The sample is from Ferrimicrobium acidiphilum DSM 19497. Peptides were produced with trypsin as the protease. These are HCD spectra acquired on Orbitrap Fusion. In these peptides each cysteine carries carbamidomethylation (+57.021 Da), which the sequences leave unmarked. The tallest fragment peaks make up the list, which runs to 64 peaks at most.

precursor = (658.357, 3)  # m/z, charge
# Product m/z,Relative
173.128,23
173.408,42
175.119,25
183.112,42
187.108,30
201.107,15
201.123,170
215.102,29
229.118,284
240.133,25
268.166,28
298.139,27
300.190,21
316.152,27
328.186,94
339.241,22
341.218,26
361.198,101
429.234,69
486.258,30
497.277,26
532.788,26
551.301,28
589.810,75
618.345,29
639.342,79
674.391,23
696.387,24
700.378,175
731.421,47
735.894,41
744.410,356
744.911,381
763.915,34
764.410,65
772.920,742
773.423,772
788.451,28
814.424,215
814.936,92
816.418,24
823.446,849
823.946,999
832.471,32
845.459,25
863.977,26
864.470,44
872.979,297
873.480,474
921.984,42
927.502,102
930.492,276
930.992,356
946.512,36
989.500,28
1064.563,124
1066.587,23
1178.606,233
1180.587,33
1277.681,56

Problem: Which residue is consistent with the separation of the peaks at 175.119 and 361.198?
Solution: Between the peaks lies a gap of 186.079, matching tryptophan (W), for which the residue mass is 186.079.

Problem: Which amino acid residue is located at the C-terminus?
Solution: R, that is, arginine.

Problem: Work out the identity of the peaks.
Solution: 175.119 y1 +R | 361.198 y2 +W | 700.378 y5 +PLQ[+0.9840] | 814.424 y6 +N | 927.502 y7 +L | 1064.563 y8 +H | 532.788 y8++ | 1178.606 y9 +N | 589.810 y9++ | 1277.681 y10 +V | 639.342 y10++ | 744.410 y12++ +PL | 772.920 y13++ +G | 823.446 y14++ +T | 872.979 y15++ +V | 930.492 y16++ +D | 229.118 b2 +LD | 328.186 b3 +V | 429.234 b4 +T | 486.258 b5 +G | 696.387 b7 +PL | 735.894 y12-NH3++ | 764.410 y13-NH3++ | 814.936 y14-NH3++ | 863.977 y15-H2O++ | 864.470 y15-NH3++ | 921.984 y16-NH3++ | 201.123 a2 | 300.190 a3 | 187.108 int DV-CO | 215.102 int DV | 268.166 int GPL | 298.139 int DVT-H2O | 316.152 int DVT | 744.911 y12++ isotope | 773.423 y13++ isotope | 823.946 y14++ isotope | 873.480 y15++ isotope | 930.992 y16++ isotope

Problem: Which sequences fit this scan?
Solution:
  LDVTGPLVNHLNPLQ[+0.9840]WR (good, 95%)